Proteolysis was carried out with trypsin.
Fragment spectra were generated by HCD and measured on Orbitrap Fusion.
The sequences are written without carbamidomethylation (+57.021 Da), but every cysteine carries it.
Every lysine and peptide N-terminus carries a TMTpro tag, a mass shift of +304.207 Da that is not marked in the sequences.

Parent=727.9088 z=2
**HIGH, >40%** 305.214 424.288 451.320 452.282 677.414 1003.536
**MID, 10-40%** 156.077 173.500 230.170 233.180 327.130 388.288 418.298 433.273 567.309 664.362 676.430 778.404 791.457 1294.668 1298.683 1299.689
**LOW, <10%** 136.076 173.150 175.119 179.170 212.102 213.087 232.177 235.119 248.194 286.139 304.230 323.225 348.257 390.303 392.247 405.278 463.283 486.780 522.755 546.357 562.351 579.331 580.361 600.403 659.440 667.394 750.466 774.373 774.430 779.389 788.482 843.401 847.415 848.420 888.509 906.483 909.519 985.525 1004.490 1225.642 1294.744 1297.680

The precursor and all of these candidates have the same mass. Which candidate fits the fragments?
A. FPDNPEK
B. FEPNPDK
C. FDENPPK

Answer: A (FPDNPEK). Count of matched b and y ions: 10 for A, 4 for B and 6 for C.

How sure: almost certain
Annotated peaks: 212.102 -> internal NP, 213.087 -> internal PD, 305.214 -> tag ion, 327.130 -> internal PDN, 424.288 -> a1, 451.320 -> y1, 452.282 -> b1, 562.351 -> y2-H2O, 580.361 -> y2, 664.362 -> b3, 677.414 -> y3, 774.430 -> y4-NH3, 778.404 -> b4, 791.457 -> y4, 906.483 -> y5, 985.525 -> y6-H2O, 1003.536 -> y6, 1004.490 -> b6